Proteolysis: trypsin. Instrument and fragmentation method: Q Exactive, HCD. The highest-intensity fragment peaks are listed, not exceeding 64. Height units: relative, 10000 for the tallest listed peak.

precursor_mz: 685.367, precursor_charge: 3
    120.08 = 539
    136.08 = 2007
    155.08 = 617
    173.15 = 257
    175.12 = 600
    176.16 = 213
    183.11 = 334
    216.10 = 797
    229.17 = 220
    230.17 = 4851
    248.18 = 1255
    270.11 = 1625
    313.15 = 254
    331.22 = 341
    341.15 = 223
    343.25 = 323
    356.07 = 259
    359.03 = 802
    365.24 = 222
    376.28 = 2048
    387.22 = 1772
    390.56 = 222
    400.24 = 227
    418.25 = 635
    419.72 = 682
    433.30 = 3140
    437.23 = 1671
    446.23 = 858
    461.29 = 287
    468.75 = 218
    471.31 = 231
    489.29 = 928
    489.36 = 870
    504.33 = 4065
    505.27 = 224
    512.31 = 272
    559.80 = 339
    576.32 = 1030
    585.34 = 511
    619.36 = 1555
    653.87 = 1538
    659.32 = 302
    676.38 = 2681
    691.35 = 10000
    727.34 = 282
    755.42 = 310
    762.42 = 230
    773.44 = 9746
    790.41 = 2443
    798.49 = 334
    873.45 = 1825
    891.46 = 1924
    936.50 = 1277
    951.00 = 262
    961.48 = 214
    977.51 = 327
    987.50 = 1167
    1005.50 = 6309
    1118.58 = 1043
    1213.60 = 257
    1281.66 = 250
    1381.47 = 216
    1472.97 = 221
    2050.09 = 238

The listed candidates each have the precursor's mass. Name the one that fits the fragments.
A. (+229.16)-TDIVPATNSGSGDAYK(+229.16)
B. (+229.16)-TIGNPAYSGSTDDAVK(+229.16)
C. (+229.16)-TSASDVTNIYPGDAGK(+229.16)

Choice C ((+229.16)-TSASDVTNIYPGDAGK(+229.16)). Matches among the b and y ions: 2 for A, 2 for B and 19 for C.

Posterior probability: 99%
Labelled peaks: imm Y 136.08; int(PG) 155.08; int(TN) 216.10; intact tag 230.17; int(PGD) 270.11; b1 331.22; int(PGDA) 341.15; y1 376.28; y6++ 387.22; b2-H2O 400.24; b2 418.25; y2 433.30; a3 461.29; y7++ 468.75; b3 489.29; y3 504.33; b4 576.32; y4 619.36; y5 676.38; b5 691.35; y6-H2O 755.42; a6 762.42; y6 773.44; b6 790.41; b7-H2O 873.45; b7 891.46; y7 936.50; a8 977.51; b8-H2O 987.50; b8 1005.50; b9 1118.58; b10 1281.66